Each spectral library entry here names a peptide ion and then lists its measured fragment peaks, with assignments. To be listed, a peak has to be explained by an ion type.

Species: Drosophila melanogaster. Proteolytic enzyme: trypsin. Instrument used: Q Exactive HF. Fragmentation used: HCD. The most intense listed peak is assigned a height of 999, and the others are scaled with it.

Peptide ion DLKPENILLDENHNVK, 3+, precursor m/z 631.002
```
130.086 <113> "y1-NH3"
147.113 <146> "y1"
199.108 <113> "int. PE-CO"
201.124 <592> "a2"
227.103 <124> "int. PE"
228.134 <76> "int. NI"
229.118 <142> "b2"
341.145 <509> "int. PEN"
360.224 <123> "y3"
454.228 <265> "int. PENI"
497.286 <78> "y4"
611.330 <118> "y5"
680.313 <176> "b6-NH3"
697.348 <614> "b6"
740.374 <301> "y6"
767.891 <314> "y13 2+"
793.415 <82> "b7-NH3"
810.440 <535> "b7"
838.376 <93> "y7-NH3"
855.393 <588> "y7"
951.446 <96> "y8-NH3"
968.481 <999> "y8"
1064.543 <96> "y9-NH3"
1081.562 <492> "y9"
```
Est. probability: 99%

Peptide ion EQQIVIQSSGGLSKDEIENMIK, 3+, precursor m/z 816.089
```
185.165 <65> "int. IV-CO"
213.161 <58> "int. IV"
214.155 <64> "int. QI-CO"
240.098 <470> "b2-H2O"
242.151 <195> "int. QI"
257.124 <111> "int. QQ"
258.109 <152> "b2"
260.197 <54> "y2"
341.219 <60> "int. QIV"
368.157 <999> "b3-H2O"
386.167 <185> "b3"
481.240 <258> "b4-H2O"
499.251 <71> "b4"
505.283 <130> "y4"
804.410 <260> "y15 2+"
859.430 <53> "y7-NH3"
859.926 <276> "y16-NH3 2+"
868.429 <231> "y16 2+"
924.975 <450> "y17 2+"
974.508 <461> "y18 2+"
991.474 <121> "y8"
1031.044 <58> "y19 2+"
1119.571 <58> "y9"
1206.612 <159> "y10"
1433.748 <52> "y13"
1520.752 <55> "y14"
1607.797 <148> "y15"
```
Est. probability: 99%

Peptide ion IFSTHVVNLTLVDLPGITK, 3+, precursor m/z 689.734
```
155.082 <103> "int. PG"
187.144 <187> "int. LT-CO"
200.138 <61> "int. NL-CO"
215.104 <51> "int. VD"
215.141 <60> "int. LT"
228.134 <60> "int. NL"
233.164 <189> "a2"
248.161 <207> "y2"
261.159 <98> "b2"
268.165 <194> "int. LPG"
328.188 <83> "int. LVD"
369.211 <79> "int. PGIT"
425.212 <41> "int. STHV"
449.741 <50> "b8 2+"
515.319 <999> "y5"
547.811 <60> "b10-H2O 2+"
548.305 <58> "b10-NH3 2+"
586.302 <91> "b5"
628.403 <358> "y6"
685.366 <207> "b6"
743.434 <576> "y7"
784.439 <232> "b7"
842.502 <532> "y8"
881.466 <49> "b8-NH3"
898.480 <341> "b8"
955.576 <232> "y9"
1011.564 <183> "b9"
1056.638 <70> "y10"
1094.596 <339> "b10-H2O"
1112.608 <97> "b10"
```
Est. probability: 99%

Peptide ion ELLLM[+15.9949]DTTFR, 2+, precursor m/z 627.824
```
120.081 <534> "immonium F"
175.120 <231> "y1"
215.139 <999> "a2"
225.124 <124> "b2-H2O"
243.134 <678> "b2"
338.209 <111> "b3-H2O"
524.283 <486> "y4"
639.310 <667> "y5"
722.345 <754> "y6-CH4SO"
786.349 <801> "y6"
835.434 <668> "y7-CH4SO"
899.425 <233> "y7"
948.521 <249> "y8-CH4SO"
1012.529 <148> "y8"
```
Est. probability: 99%